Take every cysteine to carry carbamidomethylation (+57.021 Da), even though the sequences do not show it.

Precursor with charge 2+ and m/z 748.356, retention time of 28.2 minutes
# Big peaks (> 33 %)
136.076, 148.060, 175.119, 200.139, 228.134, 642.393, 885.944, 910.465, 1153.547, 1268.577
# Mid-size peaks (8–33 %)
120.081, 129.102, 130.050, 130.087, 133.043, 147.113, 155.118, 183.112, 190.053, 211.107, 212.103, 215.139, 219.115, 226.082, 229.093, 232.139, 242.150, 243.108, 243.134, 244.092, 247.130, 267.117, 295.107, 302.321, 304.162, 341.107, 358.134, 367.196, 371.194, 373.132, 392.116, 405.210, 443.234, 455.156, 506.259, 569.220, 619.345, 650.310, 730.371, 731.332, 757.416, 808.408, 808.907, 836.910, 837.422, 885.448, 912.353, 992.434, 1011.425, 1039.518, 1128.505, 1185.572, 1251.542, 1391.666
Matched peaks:
175.119 → y1
304.162 → y2
405.210 → y3
506.259 → y4
619.345 → y5
910.465 → y7
1039.518 → y8
1153.547 → y9
1268.577 → y10
228.134 → b2
730.371 → y6-17
1251.542 → y10-17
211.107 → b2-17
569.220 → b5-17
200.139 → a2
136.076 → imm Y
Hits:
#1 NLDNEYQLTTER: 0.99
PTMs: none
Molecular formula: C62H98N18O25
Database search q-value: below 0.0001

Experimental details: Source organism: Giardia duodenalis assemblage B. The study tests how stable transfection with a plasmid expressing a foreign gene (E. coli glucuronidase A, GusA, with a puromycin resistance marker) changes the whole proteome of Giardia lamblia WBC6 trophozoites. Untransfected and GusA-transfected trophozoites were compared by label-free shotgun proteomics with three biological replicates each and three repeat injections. Sample details: strain: WBC6; material: trophozoites; genotype: wild type (untransfected); medium: modified TYI-S-33. The proteins were cleaved with trypsin. MS/MS on Q Exactive HF, fragmentation by HCD.